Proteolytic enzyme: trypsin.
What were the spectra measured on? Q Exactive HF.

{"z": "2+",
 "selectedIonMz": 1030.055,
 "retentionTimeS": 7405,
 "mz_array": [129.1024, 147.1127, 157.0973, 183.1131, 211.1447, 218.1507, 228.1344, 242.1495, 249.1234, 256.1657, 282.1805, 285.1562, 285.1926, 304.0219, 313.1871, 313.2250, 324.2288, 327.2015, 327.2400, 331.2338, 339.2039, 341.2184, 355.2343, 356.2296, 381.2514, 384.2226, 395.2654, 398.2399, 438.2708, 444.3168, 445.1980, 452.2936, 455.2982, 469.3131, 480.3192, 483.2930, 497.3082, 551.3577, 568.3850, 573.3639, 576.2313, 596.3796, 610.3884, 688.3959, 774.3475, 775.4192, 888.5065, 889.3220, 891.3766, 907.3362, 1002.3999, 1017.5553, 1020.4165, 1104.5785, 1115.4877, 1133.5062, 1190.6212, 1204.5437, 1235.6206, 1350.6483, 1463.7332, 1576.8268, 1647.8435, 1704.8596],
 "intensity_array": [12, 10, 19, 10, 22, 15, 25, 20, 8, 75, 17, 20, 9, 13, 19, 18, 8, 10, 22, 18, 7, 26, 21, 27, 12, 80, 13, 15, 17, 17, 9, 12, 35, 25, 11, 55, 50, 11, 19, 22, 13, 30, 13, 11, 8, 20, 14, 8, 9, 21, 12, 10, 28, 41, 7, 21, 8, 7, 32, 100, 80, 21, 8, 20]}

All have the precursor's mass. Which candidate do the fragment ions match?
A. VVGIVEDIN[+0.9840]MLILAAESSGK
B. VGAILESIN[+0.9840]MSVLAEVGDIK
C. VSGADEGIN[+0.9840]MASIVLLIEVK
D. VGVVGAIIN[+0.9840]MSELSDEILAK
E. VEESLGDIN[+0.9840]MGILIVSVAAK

D, sequence VGVVGAIIN[+0.9840]MSELSDEILAK. Tally of matched b and y ions: 2 for A, 4 for B, 1 for C, 21 for D and 3 for E.

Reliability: confident
Ion assignments:
129.1024	a2
147.1127	y1
157.0973	b2
218.1507	y2
228.1344	internal VGA
242.1495	internal GAI
256.1657	b3
313.1871	internal GVVG
313.2250	y3-H2O
327.2015	internal VVGA
327.2400	a4
331.2338	y3
341.2184	internal VGAI
355.2343	b4
444.3168	y4
455.2982	a6
483.2930	b6
568.3850	a7
573.3639	y5
596.3796	b7
688.3959	y6
775.4192	y7
888.5065	y8
1017.5553	y9
1104.5785	y10
1235.6206	y11
1350.6483	y12
1463.7332	y13
1576.8268	y14
1647.8435	y15
1704.8596	y16